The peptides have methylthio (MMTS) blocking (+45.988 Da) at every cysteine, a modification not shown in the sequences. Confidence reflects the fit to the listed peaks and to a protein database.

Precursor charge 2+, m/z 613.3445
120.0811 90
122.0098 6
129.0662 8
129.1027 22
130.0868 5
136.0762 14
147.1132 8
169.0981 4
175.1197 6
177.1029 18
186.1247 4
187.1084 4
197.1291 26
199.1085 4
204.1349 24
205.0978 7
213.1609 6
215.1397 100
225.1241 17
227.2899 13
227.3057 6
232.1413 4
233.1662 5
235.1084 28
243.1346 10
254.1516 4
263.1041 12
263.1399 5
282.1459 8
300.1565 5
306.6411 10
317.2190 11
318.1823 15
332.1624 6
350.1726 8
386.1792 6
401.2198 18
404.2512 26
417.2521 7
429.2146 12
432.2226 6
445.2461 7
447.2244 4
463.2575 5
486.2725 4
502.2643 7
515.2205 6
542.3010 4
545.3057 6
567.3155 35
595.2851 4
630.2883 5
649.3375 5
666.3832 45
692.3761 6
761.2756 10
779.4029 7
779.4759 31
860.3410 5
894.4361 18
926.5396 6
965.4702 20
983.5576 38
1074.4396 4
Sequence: EIGFIVYSIGK - very strong, 99%
Mods: none
Calculated monoisotopic mass: 1224.6754 Da
Precursor mass error: -0.8 ppm
Observed mass: 1224.674 Da
Fragment ions:
215.1397 a2
120.0811 immonium F
666.3832 y6
983.5576 y9
567.3155 y5
779.4759 y7
404.2512 y4
204.1349 y2
129.1027 y1-H2O
177.1029 internal GF-CO
225.1241 b2-H2O
318.1823 internal IGF
136.0762 immonium Y
429.2146 b4-H2O
317.2190 y3
243.1346 b2
350.1726 internal VYS
147.1132 y1
282.1459 b3-H2O
417.2521 internal GFIV
205.0978 internal GF
332.1624 internal VYS-H2O
213.1609 internal IV
926.5396 y8
300.1565 b3
463.2575 internal IVYS
263.1399 internal VY
130.0868 y1-NH3
542.3010 b5-H2O
186.1247 y2-H2O
187.1084 y2-NH3
447.2244 b4

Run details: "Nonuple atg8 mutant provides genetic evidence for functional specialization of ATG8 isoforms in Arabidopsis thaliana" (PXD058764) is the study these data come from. Sampled organism(s): Arabidopsis thaliana. The sample: strain: Col-0; material: seedlings, 7-day-old; extract: streptavidin pull-down of biotinylated proteins, on-bead trypsin digest. The protein sample was treated with trypsin for digestion. For these measurements the instrument was Orbitrap Exploris 480 and fragmentation was done by HCD.